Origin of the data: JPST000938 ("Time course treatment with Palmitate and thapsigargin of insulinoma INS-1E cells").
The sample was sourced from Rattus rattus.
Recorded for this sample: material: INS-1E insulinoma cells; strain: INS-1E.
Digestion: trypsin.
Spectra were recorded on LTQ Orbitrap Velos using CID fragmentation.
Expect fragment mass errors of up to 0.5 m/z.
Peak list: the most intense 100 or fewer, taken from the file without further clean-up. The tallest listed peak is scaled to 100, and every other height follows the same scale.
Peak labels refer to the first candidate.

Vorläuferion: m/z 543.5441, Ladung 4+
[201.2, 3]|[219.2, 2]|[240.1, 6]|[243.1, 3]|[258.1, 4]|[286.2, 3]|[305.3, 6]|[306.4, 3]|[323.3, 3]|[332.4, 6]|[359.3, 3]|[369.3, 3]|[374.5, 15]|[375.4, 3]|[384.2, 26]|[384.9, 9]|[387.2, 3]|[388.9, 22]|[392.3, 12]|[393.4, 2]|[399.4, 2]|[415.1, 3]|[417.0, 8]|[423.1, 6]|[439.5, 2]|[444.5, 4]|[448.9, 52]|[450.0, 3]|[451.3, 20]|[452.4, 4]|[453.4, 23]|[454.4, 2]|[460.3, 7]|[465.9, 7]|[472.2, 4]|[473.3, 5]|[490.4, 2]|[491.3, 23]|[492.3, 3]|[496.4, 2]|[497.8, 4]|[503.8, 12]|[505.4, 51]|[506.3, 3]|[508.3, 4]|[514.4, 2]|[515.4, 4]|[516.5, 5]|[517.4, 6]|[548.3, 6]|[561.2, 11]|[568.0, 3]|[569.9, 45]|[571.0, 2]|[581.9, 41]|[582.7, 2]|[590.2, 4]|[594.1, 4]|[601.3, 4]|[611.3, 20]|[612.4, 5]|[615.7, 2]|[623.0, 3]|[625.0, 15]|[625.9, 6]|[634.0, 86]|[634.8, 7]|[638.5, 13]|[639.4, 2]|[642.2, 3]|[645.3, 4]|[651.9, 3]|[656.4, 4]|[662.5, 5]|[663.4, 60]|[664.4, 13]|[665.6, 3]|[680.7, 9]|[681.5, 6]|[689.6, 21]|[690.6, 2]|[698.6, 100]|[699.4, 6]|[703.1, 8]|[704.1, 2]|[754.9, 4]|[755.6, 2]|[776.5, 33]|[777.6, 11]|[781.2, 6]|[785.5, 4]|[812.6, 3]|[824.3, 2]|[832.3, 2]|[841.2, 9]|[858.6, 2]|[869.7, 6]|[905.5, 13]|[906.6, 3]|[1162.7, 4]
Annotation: 451.3 -> y1+; 611.3 -> y2+; 384.2 -> y3++; 448.9 -> y4++; 505.4 -> y5++; 569.9 -> y6++; 634.0 -> y7++; 698.6 -> y8++; 503.8 -> y9+++; 841.2 -> y11++; 392.3 -> b1+; 491.3 -> b2+; 548.3 -> b3+; 663.4 -> b4+; 776.5 -> b5+; 388.9 -> b5++; 905.5 -> b6+; 453.4 -> b6++; 1162.7 -> b8+; 581.9 -> b8++; 638.5 -> b9++; 703.1 -> b10++; 625.0 -> y7-H2O++; 689.6 -> y8-H2O++; 473.3 -> b2-H2O+; 645.3 -> b4-H2O+; 561.2 -> y11+++ or y6-H2O++; 393.4 -> b1+ M+1; 452.4 -> y1+ M+1; 492.3 -> b2+ M+1; 612.4 -> y2+ M+1; 664.4 -> b4+ M+1; 777.6 -> b5+ M+1; 906.6 -> b6+ M+1
Possible peptides:
#1 (+304.21)-SVGDIEQELERC(+57.02)K(+304.21): 99%
Precursor error: -1.9 ppm; Share of listed intensity explained: 74%; Protein: Breakpoint cluster region protein (Bcr, F1LXF1); Observed mass: 2170.147 Da; Residues whose order the peaks leave open: none